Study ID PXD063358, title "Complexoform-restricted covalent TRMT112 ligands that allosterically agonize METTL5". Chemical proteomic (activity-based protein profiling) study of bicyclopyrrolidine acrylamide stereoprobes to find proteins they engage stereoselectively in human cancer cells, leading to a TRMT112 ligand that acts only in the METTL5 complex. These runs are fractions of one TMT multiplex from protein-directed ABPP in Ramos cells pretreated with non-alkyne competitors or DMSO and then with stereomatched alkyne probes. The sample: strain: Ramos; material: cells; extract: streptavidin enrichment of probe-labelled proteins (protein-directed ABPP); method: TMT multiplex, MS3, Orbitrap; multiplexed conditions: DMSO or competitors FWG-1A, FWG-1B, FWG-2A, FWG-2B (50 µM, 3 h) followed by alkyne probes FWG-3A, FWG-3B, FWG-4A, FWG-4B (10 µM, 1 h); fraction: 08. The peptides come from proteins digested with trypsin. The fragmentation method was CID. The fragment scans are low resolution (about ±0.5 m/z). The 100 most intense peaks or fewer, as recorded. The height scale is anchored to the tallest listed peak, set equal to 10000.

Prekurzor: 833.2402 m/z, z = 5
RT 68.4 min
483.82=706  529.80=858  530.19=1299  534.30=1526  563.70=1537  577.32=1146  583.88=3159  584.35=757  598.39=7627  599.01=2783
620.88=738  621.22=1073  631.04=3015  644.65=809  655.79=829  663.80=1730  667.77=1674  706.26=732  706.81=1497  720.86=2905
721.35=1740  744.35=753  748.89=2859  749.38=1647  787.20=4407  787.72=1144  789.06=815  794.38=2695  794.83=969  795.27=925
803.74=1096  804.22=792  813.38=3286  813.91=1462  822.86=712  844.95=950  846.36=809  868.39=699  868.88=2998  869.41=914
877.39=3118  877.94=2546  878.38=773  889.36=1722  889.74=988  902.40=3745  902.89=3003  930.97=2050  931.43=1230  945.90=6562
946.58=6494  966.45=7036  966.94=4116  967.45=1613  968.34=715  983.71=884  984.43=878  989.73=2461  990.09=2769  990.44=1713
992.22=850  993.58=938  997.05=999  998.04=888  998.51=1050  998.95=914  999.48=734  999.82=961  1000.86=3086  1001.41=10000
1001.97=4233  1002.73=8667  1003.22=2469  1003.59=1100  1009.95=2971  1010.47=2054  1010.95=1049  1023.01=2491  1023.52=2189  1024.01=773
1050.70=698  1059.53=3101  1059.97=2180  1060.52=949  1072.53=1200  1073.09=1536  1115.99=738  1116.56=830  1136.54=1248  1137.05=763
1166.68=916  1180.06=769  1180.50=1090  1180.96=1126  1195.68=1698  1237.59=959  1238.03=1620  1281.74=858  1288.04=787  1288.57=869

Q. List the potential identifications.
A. [TMTpro]-K[TMTpro]TQTVC[Carbamidomethyl]NFTDGALVQHQEWDGK[TMTpro]ESTITR
Reliability: firm
Close rivals: nothing close

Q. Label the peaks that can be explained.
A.
  483.82 b3++
  577.32 y5
  583.88 b5++
  598.39 y8++
  706.26 y6
  787.20 y18+++
  813.38 y11++
  902.40 b10++ or y21-H2O+++
  966.45 b3 or b12++
  1009.95 y14++
  1059.53 y15++
  1072.53 b14++
  1115.99 y16++
  1166.68 b5
  1180.06 y18++
  1195.68 y8
  1237.59 y19++
  1288.04 y20++

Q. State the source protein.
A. Fatty acid-binding protein 5 (FABP5, Q01469), residues 82 to 109.

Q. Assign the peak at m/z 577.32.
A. That peak, m/z 577.32, is y5: the last 5 residues (STITR), charge 1+.